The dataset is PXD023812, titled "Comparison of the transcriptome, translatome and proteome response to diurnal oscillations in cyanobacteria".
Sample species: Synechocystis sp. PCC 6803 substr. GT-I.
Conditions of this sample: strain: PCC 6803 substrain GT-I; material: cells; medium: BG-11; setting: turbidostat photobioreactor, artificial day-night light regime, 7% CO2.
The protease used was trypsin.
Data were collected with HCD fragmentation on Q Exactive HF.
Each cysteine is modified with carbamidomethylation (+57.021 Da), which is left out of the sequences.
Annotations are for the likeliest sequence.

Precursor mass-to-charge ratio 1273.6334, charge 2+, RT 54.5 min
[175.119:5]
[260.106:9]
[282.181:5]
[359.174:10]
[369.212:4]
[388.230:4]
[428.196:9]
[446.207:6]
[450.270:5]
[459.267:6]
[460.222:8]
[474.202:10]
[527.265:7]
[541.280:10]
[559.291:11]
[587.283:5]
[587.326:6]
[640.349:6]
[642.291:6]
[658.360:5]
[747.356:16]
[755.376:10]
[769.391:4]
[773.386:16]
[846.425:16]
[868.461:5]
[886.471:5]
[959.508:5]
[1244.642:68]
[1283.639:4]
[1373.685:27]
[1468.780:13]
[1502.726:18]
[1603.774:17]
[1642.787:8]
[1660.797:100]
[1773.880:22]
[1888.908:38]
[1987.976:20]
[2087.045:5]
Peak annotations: 175.119 = y1 +R | 388.230 = y3 +NV | 459.267 = y4 +A | 587.326 = y6 +GA | 747.356 = y7 +C | 846.425 = y8 +V | 959.508 = y9 +I | 1244.642 = y12 +PST | 1373.685 = y13 +E | 1502.726 = y14 +E | 1603.774 = y15 +T | 1660.797 = y16 +G | 1773.880 = y17 +I | 1888.908 = y18 +D | 1987.976 = y19 +V | 2087.045 = y20 +V | 460.222 = b4 | 559.291 = b5 +V | 658.360 = b6 +V | 773.386 = b7 +D | 886.471 = b8 +I | 1642.787 = y16-H2O | 282.181 = b3-H2O | 541.280 = b5-H2O | 640.349 = b6-H2O | 755.376 = b7-H2O | 868.461 = b8-H2O | 260.106 = int VC | 359.174 = int VCV | 446.207 = int SVCV | 474.202 = int CVVD
Sequence: LSVCVVDIGTEEPSTIVCGAANVR
Certainty: 0.99
Mods: only the fixed ones; Calculated monoisotopic mass: 2545.2516 Da; Error: +0.2 ppm; Matched intensity: 90%; Cleavages seen: 16 of 23; Protein match: Phenylalanine--tRNA ligase beta subunit (pheT, P74296); Residues: 62-85